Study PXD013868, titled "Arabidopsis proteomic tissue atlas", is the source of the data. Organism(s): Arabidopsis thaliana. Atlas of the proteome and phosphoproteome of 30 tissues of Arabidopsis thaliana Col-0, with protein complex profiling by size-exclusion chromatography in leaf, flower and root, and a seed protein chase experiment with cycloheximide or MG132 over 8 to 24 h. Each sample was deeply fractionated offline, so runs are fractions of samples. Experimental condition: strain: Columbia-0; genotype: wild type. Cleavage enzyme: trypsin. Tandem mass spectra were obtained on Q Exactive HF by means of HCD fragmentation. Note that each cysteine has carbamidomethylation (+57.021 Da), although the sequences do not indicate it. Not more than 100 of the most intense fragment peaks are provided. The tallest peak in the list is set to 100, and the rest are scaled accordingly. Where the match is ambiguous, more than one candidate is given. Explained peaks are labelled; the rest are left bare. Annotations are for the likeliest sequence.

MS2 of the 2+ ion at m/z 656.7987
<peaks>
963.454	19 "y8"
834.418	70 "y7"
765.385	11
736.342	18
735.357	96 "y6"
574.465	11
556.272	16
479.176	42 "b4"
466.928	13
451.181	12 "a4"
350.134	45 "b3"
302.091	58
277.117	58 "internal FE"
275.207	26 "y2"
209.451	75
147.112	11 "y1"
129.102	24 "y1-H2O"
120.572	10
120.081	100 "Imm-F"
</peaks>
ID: SDFEVSEDEKK, 99%
Modified residues: none
Chemical formula: C55H85N13O24
Matched intensity: 70%
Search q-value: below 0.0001
Neutral mass: 1311.583 Da
Order not fixed by the main ion series: S1-F3, S6-E9